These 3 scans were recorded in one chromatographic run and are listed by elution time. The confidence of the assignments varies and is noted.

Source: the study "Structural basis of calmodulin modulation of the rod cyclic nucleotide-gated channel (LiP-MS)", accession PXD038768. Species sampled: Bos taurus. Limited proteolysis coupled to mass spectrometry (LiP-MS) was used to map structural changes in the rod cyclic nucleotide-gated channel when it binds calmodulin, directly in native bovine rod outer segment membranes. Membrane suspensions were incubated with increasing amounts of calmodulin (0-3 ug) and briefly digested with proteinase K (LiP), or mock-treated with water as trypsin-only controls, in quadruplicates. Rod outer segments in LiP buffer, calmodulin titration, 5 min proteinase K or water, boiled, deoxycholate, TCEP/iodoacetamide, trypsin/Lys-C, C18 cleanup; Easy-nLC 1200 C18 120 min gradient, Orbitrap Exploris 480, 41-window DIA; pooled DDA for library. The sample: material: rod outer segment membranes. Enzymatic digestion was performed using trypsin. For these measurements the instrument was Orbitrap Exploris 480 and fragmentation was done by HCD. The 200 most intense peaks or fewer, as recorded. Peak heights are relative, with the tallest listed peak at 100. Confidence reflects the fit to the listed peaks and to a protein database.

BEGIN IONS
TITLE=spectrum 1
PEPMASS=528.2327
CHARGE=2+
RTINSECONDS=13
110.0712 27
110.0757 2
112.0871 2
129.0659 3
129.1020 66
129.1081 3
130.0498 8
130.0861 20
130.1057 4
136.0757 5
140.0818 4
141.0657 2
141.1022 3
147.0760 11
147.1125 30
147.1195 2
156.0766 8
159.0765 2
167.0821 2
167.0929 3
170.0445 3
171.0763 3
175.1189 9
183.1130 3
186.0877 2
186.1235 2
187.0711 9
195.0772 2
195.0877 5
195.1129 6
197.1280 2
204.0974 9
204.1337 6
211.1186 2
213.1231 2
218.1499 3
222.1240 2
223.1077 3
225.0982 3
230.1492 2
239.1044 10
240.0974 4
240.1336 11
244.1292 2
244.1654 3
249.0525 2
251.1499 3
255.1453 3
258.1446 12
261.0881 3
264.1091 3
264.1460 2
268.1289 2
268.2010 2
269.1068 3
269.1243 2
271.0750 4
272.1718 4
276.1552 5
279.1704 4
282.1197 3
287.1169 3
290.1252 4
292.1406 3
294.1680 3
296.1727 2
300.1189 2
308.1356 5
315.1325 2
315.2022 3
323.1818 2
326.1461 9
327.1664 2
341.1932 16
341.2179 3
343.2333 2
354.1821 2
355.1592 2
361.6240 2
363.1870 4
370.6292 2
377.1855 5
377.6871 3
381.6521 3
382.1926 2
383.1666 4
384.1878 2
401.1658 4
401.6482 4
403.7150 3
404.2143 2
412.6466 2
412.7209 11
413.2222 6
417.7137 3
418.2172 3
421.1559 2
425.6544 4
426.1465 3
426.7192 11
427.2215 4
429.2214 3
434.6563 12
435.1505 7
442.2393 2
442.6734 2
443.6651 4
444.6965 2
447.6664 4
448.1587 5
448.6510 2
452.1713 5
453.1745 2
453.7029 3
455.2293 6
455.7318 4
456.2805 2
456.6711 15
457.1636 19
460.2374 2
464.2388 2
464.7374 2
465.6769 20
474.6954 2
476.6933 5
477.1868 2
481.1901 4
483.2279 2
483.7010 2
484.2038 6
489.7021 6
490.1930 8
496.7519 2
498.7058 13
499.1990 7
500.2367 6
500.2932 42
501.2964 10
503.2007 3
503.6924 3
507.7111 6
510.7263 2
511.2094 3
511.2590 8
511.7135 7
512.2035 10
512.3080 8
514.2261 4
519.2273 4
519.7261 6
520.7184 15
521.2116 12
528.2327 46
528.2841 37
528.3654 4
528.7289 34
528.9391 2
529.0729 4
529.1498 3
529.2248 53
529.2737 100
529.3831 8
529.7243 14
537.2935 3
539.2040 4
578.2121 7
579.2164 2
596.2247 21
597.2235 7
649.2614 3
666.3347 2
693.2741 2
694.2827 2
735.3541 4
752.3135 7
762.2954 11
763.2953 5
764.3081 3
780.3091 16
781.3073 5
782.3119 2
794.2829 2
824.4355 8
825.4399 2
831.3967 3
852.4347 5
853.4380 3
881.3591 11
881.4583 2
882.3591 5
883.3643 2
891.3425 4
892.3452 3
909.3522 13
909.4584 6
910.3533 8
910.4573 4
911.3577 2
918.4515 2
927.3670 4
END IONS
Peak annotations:
y1	147.1125
y2	276.1552
y3	363.1870
y4	460.2374
b2	292.1406
b3	452.1713
b4	539.2040
b5	596.2247
b6	693.2741
b7	780.3091
b8	909.3522
y1-H2O	129.1020
y1-NH3	130.0861
y2-H2O	258.1446
y5-NH3	500.2367
b5-H2O	578.2121
b7-H2O	762.2954
b7-H2O^2+	381.6521
b8-H2O	891.3425
a1	167.0929
a2	264.1460
a4	511.2094
a7	752.3135
a8	881.3591
prec-H2O^2+	519.2273
prec^2+	528.2327
int. PC(cam)SGP	499.1990
imm H	110.0712
b3 iso1	453.1745
b5-H2O iso1	579.2164
b5 iso1	597.2235
b7-H2O iso1	763.2953
b7 iso1	781.3073
b7 iso2	782.3119
a8 iso1	882.3591
a8 iso2	883.3643
b8-H2O iso1	892.3452
b8 iso1	910.3533
b8 iso2	911.3577
Hits:
#1 H(cam)PC(cam)SGPSEK [70%]
#2 (cam)-HPC(cam)SGPSEK [15%]
Localization is not certain.
Organism: Bos taurus

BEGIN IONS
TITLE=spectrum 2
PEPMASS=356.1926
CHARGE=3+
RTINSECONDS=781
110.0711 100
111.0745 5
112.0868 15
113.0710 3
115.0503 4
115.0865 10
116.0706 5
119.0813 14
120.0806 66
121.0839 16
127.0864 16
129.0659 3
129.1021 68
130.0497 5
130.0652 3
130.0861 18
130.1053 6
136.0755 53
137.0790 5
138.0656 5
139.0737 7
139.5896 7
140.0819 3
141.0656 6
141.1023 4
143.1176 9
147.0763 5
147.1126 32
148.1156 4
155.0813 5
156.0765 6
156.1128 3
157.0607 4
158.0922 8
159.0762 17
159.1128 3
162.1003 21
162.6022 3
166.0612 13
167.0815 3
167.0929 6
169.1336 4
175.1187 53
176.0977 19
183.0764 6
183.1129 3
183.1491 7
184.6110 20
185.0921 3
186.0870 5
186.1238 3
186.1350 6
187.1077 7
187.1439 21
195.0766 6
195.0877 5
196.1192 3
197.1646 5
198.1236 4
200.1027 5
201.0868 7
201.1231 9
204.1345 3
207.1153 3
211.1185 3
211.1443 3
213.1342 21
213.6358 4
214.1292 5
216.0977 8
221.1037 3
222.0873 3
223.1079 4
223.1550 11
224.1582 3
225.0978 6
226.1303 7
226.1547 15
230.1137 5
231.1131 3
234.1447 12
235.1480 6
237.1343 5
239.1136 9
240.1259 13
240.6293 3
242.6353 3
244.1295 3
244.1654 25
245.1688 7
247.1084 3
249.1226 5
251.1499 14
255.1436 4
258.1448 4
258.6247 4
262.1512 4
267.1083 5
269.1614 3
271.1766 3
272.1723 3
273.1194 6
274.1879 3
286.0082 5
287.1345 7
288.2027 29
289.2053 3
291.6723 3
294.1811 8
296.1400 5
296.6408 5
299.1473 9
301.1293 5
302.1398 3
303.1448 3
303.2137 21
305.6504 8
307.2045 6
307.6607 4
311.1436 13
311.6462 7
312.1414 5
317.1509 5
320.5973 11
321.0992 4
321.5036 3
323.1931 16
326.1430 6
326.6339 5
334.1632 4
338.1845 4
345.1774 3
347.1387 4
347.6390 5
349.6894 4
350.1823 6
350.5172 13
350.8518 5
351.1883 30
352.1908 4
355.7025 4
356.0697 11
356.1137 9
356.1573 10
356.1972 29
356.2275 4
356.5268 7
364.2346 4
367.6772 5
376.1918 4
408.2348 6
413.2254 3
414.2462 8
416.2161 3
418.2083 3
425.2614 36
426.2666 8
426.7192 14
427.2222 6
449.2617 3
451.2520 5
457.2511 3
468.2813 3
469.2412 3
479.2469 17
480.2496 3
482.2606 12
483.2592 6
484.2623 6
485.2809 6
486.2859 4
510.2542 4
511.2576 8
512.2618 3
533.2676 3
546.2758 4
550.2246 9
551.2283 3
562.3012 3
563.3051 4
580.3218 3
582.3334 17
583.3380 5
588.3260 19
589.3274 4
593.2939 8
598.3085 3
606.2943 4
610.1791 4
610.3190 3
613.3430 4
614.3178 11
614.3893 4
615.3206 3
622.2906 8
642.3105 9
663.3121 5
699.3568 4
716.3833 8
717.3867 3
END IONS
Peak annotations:
y1	175.1187
y2	288.2027
y3	425.2614
y3^2+	213.1342
y4	588.3260
y5	716.3833
b2	351.1883
b2^2+	176.0977
b3	479.2469
b3^2+	240.1259
b4	642.3105
y1-NH3	158.0922
y2-NH3	271.1766
y3-NH3	408.2348
y5-NH3	699.3568
y5-NH3^2+	350.1823
b2-NH3	334.1632
b2-H2O^2+	167.0929
a2	323.1931
a3	451.2520
a4	614.3178
prec-NH3^3+	350.5172
imm H	110.0711
imm R-NH3	112.0868
imm Y	136.0755
imm H iso1	111.0745
imm Y iso1	137.0790
y3^2+ iso1	213.6358
b3^2+ iso1	240.6293
y2 iso1	289.2053
prec-NH3^3+ iso1	350.8518
b2 iso1	352.1908
y3 iso1	426.2666
b3 iso1	480.2496
y4 iso1	589.3274
a4 iso1	615.3206
y5 iso1	717.3867
Hits:
#1 RH(cam)QYHIR [55%]
#2 (cam)-RHQYHIR [30%]
Localization is not certain.
Organism: Bos taurus

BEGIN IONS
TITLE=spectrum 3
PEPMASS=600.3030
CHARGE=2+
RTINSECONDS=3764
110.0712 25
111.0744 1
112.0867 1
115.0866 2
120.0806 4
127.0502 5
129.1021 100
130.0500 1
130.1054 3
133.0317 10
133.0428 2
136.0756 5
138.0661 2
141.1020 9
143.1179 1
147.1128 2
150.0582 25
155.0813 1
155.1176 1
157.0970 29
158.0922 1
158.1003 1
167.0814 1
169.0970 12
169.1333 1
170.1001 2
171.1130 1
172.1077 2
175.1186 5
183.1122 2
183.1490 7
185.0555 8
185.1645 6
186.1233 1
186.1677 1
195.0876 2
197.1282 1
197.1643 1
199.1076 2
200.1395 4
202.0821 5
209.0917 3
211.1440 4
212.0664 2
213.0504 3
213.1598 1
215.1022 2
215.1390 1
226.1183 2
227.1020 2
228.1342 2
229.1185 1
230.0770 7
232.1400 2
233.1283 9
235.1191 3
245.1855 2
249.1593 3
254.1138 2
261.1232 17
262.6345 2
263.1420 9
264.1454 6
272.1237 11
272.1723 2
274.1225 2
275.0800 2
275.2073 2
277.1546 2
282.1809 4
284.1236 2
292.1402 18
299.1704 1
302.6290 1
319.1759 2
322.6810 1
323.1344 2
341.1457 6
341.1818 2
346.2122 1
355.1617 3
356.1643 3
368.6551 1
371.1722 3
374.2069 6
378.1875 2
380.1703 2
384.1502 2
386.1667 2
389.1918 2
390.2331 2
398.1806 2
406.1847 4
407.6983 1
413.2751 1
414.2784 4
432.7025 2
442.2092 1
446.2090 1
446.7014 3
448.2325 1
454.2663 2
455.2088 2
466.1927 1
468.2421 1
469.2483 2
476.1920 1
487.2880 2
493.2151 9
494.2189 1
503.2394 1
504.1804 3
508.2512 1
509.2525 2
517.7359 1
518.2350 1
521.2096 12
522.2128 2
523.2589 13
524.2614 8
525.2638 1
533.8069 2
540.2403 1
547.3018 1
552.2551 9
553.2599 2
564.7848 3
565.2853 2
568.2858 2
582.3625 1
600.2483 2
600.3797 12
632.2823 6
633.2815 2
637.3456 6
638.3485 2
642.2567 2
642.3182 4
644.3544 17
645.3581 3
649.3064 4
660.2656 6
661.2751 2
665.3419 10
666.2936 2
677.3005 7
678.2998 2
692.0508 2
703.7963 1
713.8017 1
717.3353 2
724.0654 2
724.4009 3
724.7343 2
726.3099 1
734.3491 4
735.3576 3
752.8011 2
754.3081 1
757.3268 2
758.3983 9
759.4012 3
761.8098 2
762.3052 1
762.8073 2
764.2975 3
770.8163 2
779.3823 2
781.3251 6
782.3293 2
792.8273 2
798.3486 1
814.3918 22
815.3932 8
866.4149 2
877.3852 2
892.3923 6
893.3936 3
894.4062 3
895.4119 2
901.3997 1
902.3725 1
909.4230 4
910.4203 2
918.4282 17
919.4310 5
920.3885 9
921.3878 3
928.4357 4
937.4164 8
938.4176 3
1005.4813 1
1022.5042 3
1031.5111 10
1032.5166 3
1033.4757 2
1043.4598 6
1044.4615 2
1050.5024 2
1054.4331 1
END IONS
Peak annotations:
y1	175.1186
y3	448.2325
y4	547.3018
y5	644.3544
y5^2+	322.6810
y6	758.3983
y7	918.4282
y8	1031.5111
y9^2+	564.7848
b2	169.0970
b3	282.1809
b4	442.2092
y1-NH3	158.0922
y7-NH3	901.3997
a2	141.1020
imm R-NH3	112.0867
imm C(cam)	133.0428
b2 iso1	170.1001
y9^2+ iso1	565.2853
y5 iso1	645.3581
y6 iso1	759.4012
y7 iso1	919.4310
y8 iso1	1032.5166
Hits:
#1 APLC(cam)NPVLC(cam)R [80%]